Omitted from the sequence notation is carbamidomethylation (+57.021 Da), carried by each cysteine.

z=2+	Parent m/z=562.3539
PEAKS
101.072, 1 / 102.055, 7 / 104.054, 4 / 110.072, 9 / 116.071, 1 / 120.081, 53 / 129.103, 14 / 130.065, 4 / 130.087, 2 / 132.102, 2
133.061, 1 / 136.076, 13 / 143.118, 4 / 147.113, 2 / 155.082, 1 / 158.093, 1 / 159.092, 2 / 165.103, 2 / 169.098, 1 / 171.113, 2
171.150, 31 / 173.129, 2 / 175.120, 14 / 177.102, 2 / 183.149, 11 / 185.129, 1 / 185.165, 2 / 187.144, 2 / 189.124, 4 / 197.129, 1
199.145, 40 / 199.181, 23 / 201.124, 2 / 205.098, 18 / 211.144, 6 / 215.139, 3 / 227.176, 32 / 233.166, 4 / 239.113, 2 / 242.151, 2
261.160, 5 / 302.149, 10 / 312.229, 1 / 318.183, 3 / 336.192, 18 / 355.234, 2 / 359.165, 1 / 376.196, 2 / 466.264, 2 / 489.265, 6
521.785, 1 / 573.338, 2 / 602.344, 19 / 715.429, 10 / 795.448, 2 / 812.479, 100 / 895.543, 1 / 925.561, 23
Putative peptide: VVLPLLQWR
Match confidence: 99%
Mods: none | Chemical formula: C55H90N14O11 | Calculated monoisotopic mass: 1122.6913 Da | Bonds covered: 5 of 8 | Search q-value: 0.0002 | Protein match: Uncharacterized protein (Tb11.01.1410, Q383W4) | Residues: 192-200 | Order not fixed by the main ion series: L6-W8
Peak assignments:
ion	m/z
imm(Q)	101.072
y1-NH3	158.093
imm(W)	159.092
a2	171.150
y1	175.120
internal LP-CO	183.149
b2	199.145
internal LL-CO	199.181
internal LP	211.144
internal LL	227.176
internal LQ	242.151
b3	312.229
internal LLQ	355.234
y4	602.344
y5	715.429
y6-NH3	795.448
y6	812.479
y7	925.561

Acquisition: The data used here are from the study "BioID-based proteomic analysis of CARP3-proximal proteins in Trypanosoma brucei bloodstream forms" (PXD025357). Derived from Trypanosoma brucei. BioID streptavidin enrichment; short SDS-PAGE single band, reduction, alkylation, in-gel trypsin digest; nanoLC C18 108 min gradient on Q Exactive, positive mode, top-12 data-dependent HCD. The sample: material: cells; time: bloodstream form. The proteins underwent trypsin digestion. The mass spectrometer was Q Exactive. Note that fragments of known charge are reported as if singly charged.